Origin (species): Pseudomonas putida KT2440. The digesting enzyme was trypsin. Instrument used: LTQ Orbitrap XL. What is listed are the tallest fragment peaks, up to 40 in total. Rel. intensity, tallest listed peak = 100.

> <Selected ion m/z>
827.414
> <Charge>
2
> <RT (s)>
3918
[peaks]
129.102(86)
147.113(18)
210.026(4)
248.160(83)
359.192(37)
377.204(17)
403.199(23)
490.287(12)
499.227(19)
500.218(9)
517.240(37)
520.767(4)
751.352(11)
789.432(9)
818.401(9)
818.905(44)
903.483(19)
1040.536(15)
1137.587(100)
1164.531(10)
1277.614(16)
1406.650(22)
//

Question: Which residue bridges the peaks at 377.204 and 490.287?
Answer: The step is 113.083; leucine or isoleucine (L/I) has residue mass 113.084 and matches it.

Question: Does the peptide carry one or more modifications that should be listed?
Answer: Modified: yes (cyclisation to pyroglutamate on the N-terminus).

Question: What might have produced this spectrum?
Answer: [-17.0265]-QYKNPHNGEIIETK (0.98)

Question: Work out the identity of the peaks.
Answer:
1137.587 → y10
129.102 → y1-H2O
248.160 → y2
818.905 → parent-NH3²⁺
517.240 → b4
359.192 → y3-H2O
403.199 → b3
1406.650 → b12
903.483 → y8
499.227 → b4-H2O
147.113 → y1
377.204 → y3
1277.614 → b11
1040.536 → y9
490.287 → y4
751.352 → b6
1164.531 → b10
818.401 → parent-H2O²⁺
500.218 → b4-NH3
789.432 → y7
520.767 → y9²⁺

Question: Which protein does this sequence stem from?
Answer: Transcriptional regulator MvaT, P16 subunit (PP_3693, Q88GM8), residues 83 to 96.

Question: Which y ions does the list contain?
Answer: y1, y2, y3, y4, y7, y8, y9 and y10.